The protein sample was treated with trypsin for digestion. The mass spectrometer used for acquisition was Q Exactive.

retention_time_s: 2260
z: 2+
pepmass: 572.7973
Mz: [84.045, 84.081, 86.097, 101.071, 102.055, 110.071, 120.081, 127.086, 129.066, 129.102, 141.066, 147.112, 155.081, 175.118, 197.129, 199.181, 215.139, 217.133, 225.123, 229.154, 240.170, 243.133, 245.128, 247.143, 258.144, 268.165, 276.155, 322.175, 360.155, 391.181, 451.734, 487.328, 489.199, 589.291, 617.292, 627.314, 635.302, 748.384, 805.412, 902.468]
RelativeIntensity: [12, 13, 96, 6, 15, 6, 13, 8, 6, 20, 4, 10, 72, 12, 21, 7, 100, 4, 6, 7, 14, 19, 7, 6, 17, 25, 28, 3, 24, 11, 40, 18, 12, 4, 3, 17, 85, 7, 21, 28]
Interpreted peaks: {"147.112": "y1", "276.155": "y2", "391.181": "y3", "635.302": "y5", "748.384": "y6", "805.412": "y7", "902.468": "y8", "451.734": "y8++", "243.133": "b2", "129.102": "y1-H2O", "258.144": "y2-H2O", "617.292": "y5-H2O", "225.123": "b2-H2O", "322.175": "b3-H2O", "102.055": "a1", "215.139": "a2", "127.086": "internal PG-CO", "155.081": "internal PG", "217.133": "internal PF-CO", "245.128": "internal PF", "268.165": "internal LPG", "360.155": "internal PFD", "489.199": "internal PFDE", "627.314": "internal PGLPFD", "84.045": "imm E-H2O", "84.081": "imm K-NH3", "86.097": "imm L/I", "120.081": "imm F"}
Proposed peptides: {"ELPGLPFDEK": "99%"}
Modifications: none
Molecular formula: C53H81N11O17
Calculated monoisotopic mass: 1143.5812 Da
Intensity explained: 87%
Bond coverage: 7 of 9
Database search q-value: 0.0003
Measured neutral mass: 1143.580 Da
Order taken from the database: E1-L2, P6-F7